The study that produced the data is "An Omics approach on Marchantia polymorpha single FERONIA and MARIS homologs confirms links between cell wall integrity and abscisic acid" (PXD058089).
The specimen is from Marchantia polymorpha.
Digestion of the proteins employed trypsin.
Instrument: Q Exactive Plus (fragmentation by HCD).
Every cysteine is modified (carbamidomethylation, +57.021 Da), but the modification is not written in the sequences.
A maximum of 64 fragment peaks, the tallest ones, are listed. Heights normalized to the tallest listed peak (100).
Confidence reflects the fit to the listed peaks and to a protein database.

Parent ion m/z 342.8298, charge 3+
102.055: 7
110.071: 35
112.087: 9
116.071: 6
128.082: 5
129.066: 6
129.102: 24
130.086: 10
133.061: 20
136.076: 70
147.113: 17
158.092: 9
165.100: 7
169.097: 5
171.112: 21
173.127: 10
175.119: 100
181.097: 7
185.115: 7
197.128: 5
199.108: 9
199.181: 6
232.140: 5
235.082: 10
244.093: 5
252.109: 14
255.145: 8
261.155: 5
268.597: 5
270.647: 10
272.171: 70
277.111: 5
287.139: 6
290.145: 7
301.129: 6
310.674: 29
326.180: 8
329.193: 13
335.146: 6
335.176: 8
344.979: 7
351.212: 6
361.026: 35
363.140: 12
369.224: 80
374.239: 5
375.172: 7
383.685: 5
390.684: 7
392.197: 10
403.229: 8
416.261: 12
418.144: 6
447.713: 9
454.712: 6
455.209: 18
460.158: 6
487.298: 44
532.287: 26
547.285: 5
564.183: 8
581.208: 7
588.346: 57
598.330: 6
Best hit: DQNHYPPR
Estimated confidence: 0.99
Mods: none
Theoretical neutral mass: 1025.4679 Da
Matched intensity: 47%
Measured neutral mass: 1025.468 Da
Order not shown by the fragments: D1-Q2
Matched peaks: 110.071 [Imm-H], 112.087 [Imm-R-NH3], 136.076 [Imm-Y], 158.092 [y1-NH3], 175.119 [y1], 185.115 [y3^2+], 244.093 [b2], 252.109 [internal NH], 255.145 [y2-NH3], 272.171 [y2], 301.129 [internal HY], 335.176 [y5^2+], 351.212 [y3-H2O], 369.224 [y3], 383.685 [y6-NH3^2+], 392.197 [y6^2+], 447.713 [y7-NH3^2+], 532.287 [y4]